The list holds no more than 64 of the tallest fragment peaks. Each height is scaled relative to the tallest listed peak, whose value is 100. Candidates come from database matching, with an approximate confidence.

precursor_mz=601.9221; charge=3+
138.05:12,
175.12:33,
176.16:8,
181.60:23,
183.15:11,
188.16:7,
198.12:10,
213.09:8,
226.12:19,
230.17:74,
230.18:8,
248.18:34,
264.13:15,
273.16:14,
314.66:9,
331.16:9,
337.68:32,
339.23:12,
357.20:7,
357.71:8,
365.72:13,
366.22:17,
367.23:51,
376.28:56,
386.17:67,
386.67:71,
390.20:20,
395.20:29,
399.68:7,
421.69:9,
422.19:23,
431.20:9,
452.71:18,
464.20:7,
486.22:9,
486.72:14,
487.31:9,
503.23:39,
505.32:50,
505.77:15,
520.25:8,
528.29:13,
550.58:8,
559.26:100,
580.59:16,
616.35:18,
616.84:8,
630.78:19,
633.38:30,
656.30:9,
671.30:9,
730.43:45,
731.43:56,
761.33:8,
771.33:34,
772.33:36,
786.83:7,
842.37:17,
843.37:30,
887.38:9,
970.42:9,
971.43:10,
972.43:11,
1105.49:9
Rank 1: [TMT6plex]-C[Carbamidomethyl]M[Oxidation]M[Oxidation]DTDDEVRDR
Assignment confidence: fairly high, 90%
Competing matches: none close
Modifications: a TMT 6/10/11-plex tag on the N-terminus, carbamidomethylation on C1, oxidation on M2 and oxidation on M3 | Elemental formula: C65[13C]4H115N20[15N]O29S3 | Theoretical neutral mass: 1802.7436 Da | Precursor mass error: +0.5 ppm | Bonds covered: 7 of 11 | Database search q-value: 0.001 | From protein: Coatomer subunit gamma-2 (Copg2, D4ABY2) | Measured neutral mass: 1802.744 Da | Order taken from the database: M2-D4, V9-D11
Assigned peaks: y1 175.12, cleaved tag 230.17, y4^2 273.16, y5^2 337.68, b1 390.20, y6^2 395.20, y7^2 452.71, y8^2 503.23, y4-NH3 528.29, precursor-CH4SO^3 580.59, y7-NH3 887.38

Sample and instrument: Sample from Rattus norvegicus. Conditions of this sample: material: whole brain. Digestion protease: trypsin. Spectra were recorded on Orbitrap Fusion using HCD fragmentation.